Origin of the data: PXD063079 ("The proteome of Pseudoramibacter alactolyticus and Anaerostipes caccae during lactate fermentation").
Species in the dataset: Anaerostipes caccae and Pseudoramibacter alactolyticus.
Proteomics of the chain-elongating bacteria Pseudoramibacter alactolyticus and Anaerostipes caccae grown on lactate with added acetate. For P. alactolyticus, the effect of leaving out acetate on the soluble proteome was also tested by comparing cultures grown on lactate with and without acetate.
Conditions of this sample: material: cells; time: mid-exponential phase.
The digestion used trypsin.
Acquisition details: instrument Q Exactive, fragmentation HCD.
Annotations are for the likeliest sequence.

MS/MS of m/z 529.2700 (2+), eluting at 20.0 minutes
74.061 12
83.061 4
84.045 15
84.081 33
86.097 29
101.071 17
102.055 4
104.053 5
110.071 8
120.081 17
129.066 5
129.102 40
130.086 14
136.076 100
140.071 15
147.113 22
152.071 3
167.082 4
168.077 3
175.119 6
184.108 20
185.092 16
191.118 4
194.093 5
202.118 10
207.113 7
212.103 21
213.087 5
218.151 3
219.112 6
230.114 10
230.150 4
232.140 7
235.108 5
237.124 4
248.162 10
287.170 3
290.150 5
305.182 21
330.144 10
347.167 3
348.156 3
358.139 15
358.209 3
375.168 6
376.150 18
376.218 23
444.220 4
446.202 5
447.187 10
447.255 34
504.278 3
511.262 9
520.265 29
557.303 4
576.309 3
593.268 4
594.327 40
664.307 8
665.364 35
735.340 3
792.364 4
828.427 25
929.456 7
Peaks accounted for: y1 +K at 147.113, y2 +T at 248.162, y3 +G at 305.182, y4 +A at 376.218, y5 +A at 447.255, y6 +F at 594.327, y7 +A at 665.364, y8 +Y at 828.427, b2 +QT at 230.114, y1-H2O at 129.102, y1-NH3 at 130.086, y2-H2O at 230.150, y3-H2O at 287.170, y4-H2O at 358.209, y6-H2O at 576.309, b2-H2O at 212.103, b2-NH3 at 213.087, b3-H2O at 375.168, b3-NH3 at 376.150, b4-H2O at 446.202, b4-NH3 at 447.187, b5-H2O at 593.268, b6-H2O at 664.307, b7-H2O at 735.340, b8-H2O at 792.364, a1 at 101.071, a2 at 202.118, p-H2O++ at 520.265, internal AG at 129.066, internal AF-CO at 191.118, internal YA-CO at 207.113, internal AF at 219.112, internal YA at 235.108, internal AFA at 290.150, immonium T at 74.061, immonium Q-NH3 at 84.045, immonium K-NH3 at 84.081, immonium F at 120.081, immonium Y at 136.076
Candidate peptides:
1) QTYAFAAGTK, 99%
Mass error: +1.4 ppm
Precursor neutral mass: 1056.525 Da